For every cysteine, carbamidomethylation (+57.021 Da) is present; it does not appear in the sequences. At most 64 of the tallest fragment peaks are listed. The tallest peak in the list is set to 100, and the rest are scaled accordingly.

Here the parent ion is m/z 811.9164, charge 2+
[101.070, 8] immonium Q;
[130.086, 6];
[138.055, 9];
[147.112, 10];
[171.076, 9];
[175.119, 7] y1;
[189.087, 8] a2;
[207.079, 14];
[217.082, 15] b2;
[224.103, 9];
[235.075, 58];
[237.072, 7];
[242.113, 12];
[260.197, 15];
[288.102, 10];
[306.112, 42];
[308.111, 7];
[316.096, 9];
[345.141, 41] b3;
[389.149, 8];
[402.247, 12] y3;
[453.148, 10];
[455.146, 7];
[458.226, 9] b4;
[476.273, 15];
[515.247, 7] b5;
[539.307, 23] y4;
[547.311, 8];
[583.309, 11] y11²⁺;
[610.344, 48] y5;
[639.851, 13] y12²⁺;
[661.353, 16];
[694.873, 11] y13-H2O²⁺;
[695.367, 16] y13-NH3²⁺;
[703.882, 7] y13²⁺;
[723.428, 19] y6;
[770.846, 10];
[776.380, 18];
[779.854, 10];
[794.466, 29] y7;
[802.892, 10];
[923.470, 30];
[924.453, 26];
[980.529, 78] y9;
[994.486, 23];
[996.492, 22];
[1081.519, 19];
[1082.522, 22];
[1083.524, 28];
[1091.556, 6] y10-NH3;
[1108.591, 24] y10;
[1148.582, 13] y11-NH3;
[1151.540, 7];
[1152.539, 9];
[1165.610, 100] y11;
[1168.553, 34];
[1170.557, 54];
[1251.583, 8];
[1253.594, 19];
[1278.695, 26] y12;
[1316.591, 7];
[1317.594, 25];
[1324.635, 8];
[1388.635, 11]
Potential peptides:
  SEQLGQGEAIAHNLR 0.99
Elemental formula: C67H111N23O24
Matched intensity: 44%
Backbone bonds with an ion: 11 of 14
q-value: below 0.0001
Order not fixed by the main ion series: S1-E2, G7-E8, N13-L14
Probable co-eluting peptide: M[Oxidation]SAM[Oxidation]SSAFDNASELK (2+, m/z 810.85): y1 147.112, b2 235.075, y2 260.197, b3 306.112, b4 453.148, y4 476.273, y5 547.311, y6 661.353, y7 776.380, y9 994.486, y10 1081.519, y11 1168.553

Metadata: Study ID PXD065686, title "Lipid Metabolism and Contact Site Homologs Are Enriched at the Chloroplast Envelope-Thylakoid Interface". Organism(s): Lathyrus oleraceus. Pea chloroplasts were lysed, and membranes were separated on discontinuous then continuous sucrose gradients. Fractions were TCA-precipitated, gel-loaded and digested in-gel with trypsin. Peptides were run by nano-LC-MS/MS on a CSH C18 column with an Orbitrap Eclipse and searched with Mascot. The sample: material: chloroplast membrane fraction; extract: sucrose gradient membrane fraction, in-gel tryptic digest. The protease here was trypsin. The instrument was Orbitrap Eclipse.